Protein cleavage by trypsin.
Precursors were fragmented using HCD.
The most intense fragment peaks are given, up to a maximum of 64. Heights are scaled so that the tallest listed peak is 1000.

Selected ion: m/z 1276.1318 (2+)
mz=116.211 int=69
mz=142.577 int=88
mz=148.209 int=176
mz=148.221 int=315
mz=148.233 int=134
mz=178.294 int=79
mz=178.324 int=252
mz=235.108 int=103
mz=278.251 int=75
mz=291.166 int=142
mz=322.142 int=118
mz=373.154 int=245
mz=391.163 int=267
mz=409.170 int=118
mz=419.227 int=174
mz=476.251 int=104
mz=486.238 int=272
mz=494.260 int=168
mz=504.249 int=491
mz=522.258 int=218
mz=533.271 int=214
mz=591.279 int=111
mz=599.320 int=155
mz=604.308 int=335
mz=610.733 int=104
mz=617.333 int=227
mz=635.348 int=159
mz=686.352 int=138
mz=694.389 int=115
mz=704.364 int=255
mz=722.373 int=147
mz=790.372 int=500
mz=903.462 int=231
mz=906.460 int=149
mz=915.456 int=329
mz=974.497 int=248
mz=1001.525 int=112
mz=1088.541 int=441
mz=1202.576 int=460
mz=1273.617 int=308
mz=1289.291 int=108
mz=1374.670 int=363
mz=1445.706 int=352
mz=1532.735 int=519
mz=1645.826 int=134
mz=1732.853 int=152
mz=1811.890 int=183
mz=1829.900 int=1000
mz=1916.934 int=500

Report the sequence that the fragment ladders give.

Precursor m/z 1276.1318 at 2+ works out to 2550.249 Da neutral mass.

y ions, from the C-terminus, starting at water plus a proton (19.018):
y? 291.166: +272.148 = unidentified residues
y? 419.227: +128.061 = tentatively Q, or A + G, order unknown
y? 533.271: +114.044 = N
y? 604.308: +71.037 = A
y? 790.372: +186.064 = tentatively W, or A + D, or E + G, order unknown
y? 903.462: +113.090 = L/I
y? 974.497: +71.035 = A
y? 1088.541: +114.044 = possibly N, or G + G
y? 1202.576: +114.035 = N
y? 1273.617: +71.041 = A
y? 1374.670: +101.053 = T
y? 1445.706: +71.036 = A
y? 1532.735: +87.029 = S
y? 1645.826: +113.091 = L/I
y? 1732.853: +87.027 = S
y? 1829.900: +97.047 = P
y? 1916.934: +87.034 = S
How far from the last y ion to MH+? 634.32 = unidentified residues

b series, read from the N-terminus, starting from a proton (1.007):
b2 235.108: +234.101 = tentatively A + Y, or F + S, or H + P, order unknown
b3 322.142: +87.034 = S
b4 409.170: +87.028 = S
b5 522.258: +113.088 = L/I
b6 635.348: +113.090 = L/I
b7 722.373: +87.025 = S
b9 906.460: +184.087 = tentatively P + S, order unknown

These steps get as far as (234.101 Da)SSLLSPSLSATAN(114.044 Da)AL(186.064 Da)AN(128.061 Da)(272.148 Da), leaving the gaps open. Read L as L or I.

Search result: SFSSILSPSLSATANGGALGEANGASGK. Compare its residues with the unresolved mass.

SF accounts for the 234.101 gap (calc. 234.100).
GG accounts for the 114.044 gap (calc. 114.043).
GE accounts for the 186.064 gap (calc. 186.064).
GA accounts for the 128.061 gap (calc. 128.059).
SGK accounts for the 272.148 gap (calc. 272.148).
Its calculated mass is 2550.256 Da, and the precursor gives 2550.249.

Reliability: confident
Peak labels:
235.108	b2
291.166	y3
322.142	b3
391.163	b4-18
409.170	b4
419.227	y5
494.260	a5
504.249	b5-18
522.258	b5
533.271	y6
604.308	y7
617.333	b6-18
635.348	b6
704.364	b7-18
722.373	b7
790.372	y9
903.462	y10
906.460	b9
915.456	y21^2+
974.497	y11
1001.525	b10-18
1088.541	y13
1202.576	y14
1273.617	y15
1374.670	y16
1445.706	y17
1532.735	y18
1645.826	y19
1732.853	y20
1811.890	y21-18
1829.900	y21
1916.934	y22